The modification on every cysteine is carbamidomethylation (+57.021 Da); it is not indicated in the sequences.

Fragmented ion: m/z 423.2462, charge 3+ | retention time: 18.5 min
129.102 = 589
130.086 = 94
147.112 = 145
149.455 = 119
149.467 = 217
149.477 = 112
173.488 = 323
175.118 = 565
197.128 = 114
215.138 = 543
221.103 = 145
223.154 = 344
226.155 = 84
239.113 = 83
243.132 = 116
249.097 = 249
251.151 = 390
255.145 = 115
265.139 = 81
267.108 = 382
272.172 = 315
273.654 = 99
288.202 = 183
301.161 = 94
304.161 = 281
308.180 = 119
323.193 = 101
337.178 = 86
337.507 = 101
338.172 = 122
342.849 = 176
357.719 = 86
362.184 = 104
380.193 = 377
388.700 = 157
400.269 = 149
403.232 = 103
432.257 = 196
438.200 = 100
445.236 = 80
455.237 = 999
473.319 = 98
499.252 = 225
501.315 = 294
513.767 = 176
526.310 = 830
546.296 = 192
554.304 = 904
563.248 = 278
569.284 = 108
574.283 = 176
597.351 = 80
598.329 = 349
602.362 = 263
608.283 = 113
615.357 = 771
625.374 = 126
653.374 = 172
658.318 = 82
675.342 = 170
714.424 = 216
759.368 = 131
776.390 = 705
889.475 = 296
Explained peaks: {"y1+": 175.118, "y2-NH3+": 255.145, "y2+": 272.172, "b3+": 301.161, "y5++": 308.180, "y9+++": 323.193, "y6++": 357.719, "y3+": 400.269, "b5+": 455.237, "y4+": 501.315, "a6+": 526.310, "b6+": 554.304, "y5-H2O+": 597.351, "y5-NH3+": 598.329, "y5+": 615.357, "a7+": 625.374, "b7+": 653.374, "y6+": 714.424}
Call: RSGPGVVNTKPR - 99%
Calculated monoisotopic mass: 1266.7157 Da; Matched intensity: 40%; Bond coverage: 8 of 11; Protein: Microtubule-associated protein 1S (Map1s, Q8C052); Taxon: Mus musculus

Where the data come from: Organism: Mus musculus. Proteins were cut into peptides with trypsin. Precursors were fragmented using HCD; instrument: Orbitrap Fusion Lumos.